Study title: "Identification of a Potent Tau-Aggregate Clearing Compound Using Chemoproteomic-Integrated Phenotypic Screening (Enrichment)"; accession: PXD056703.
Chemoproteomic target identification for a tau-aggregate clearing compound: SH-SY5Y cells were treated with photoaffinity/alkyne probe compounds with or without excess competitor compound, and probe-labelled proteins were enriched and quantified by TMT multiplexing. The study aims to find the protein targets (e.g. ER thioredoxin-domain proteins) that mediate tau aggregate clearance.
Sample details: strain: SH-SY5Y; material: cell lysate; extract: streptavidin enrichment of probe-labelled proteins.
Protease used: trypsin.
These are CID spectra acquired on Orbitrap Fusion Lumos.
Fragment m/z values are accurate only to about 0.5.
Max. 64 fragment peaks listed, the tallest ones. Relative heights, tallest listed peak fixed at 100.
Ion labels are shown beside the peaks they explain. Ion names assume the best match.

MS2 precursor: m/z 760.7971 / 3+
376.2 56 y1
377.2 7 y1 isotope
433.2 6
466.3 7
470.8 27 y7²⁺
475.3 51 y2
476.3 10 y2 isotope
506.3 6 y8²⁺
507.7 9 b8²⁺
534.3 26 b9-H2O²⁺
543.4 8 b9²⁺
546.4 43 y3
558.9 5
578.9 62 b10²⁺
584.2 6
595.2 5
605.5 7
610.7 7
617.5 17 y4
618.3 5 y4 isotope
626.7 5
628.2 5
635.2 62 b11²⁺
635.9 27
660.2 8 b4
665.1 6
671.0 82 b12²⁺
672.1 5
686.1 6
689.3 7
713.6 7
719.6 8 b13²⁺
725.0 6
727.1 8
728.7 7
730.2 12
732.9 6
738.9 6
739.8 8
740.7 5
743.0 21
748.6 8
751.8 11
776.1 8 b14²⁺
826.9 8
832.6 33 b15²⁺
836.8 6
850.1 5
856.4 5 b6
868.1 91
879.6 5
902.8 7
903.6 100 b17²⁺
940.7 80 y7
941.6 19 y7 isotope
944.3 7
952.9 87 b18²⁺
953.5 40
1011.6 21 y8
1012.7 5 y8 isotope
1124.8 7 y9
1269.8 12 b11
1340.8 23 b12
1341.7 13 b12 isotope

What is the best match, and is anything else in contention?
[TMT6plex]-EMGLPVGTAAIAPIIAAVK[TMT6plex] (confidence 0.99)